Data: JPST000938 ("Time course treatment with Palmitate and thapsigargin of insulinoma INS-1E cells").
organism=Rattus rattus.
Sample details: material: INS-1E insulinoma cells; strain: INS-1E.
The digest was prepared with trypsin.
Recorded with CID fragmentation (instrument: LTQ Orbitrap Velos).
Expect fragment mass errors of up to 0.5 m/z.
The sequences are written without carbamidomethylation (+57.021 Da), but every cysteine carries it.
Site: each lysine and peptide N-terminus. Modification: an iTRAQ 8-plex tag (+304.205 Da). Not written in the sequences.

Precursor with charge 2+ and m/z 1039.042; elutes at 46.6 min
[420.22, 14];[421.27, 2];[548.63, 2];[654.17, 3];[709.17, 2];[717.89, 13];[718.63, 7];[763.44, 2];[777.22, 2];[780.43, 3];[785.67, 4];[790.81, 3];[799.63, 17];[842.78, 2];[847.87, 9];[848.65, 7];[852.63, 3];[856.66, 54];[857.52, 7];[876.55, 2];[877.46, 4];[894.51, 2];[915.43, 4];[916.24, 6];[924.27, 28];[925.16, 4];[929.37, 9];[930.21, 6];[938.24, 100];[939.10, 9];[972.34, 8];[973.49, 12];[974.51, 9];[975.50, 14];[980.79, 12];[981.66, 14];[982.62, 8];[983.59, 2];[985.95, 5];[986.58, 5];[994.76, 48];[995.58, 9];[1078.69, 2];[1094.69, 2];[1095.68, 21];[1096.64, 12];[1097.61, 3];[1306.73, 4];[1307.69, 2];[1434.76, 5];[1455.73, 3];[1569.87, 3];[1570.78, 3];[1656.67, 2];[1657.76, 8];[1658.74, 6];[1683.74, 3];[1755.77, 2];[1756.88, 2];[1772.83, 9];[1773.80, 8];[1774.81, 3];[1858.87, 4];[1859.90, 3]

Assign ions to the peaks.
b1 = 420.22 | b1 M+1 = 421.27 | b7²⁺ = 717.89 | b8²⁺ = 799.63 | b2 = 852.63 | b9²⁺ = 856.66 | b10²⁺ = 938.24 | b3 = 981.66 | b11²⁺ = 994.76 | b4-NH3 = 1078.69 | b4 = 1095.68 | b6 = 1306.73 | b6 M+1 = 1307.69 | b7 = 1434.76 | a8 = 1569.87 | y11 = 1657.76 | y11 M+1 = 1658.74

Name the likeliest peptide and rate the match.
  DKENPNQYNYIA | 99%

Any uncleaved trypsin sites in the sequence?
1 missed, following K2.